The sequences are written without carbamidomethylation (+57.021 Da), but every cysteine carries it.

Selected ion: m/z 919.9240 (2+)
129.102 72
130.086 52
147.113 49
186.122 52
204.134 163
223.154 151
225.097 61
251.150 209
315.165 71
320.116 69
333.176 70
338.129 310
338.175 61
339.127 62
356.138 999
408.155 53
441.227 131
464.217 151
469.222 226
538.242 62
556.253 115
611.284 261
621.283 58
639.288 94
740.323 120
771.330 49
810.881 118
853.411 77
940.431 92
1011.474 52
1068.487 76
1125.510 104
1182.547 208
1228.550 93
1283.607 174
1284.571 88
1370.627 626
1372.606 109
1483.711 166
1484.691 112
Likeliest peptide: MSHISTGGGASLEFMEGK (confidence 99%)
PTMs: none
Calculated mass: 1837.8339 Da
Precursor error: -0.2 ppm
Bond coverage: 16 of 17
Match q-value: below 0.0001
Measured neutral mass: 1837.833 Da
Order not fixed by the main ion series: M1-S2
Ions assigned:
  356.14 b3
  1370.63 y14
  338.13 b3-H2O
  611.28 y5
  469.22 b4
  251.15 internal HI
  1182.55 y12
  1283.61 y13
  1483.71 y15
  204.13 y2
  464.22 y4
  223.15 internal HI-CO
  441.23 a4
  740.32 y6
  810.88 y16 2+
  556.25 b5
  1125.51 y11
  639.29 b6-H2O
  1228.55 b13
  940.43 y8
  853.41 y7
  1068.49 y10
  129.10 y1-H2O
  315.17 y3-H2O
  333.18 y3
  538.24 b5-H2O
  225.10 internal SH
  408.16 internal EFM
  1011.47 y9
  186.12 y2-H2O
  130.09 y1-NH3
  147.11 y1

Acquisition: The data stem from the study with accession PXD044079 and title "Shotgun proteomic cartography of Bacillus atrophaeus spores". Source species: Bacillus atrophaeus ATCC 9372. The sample: strain: ATCC 9372; material: spores; extract: SDS-PAGE single band, trypsin digest. Proteins were digested with trypsin. The instrument was Q Exactive HF.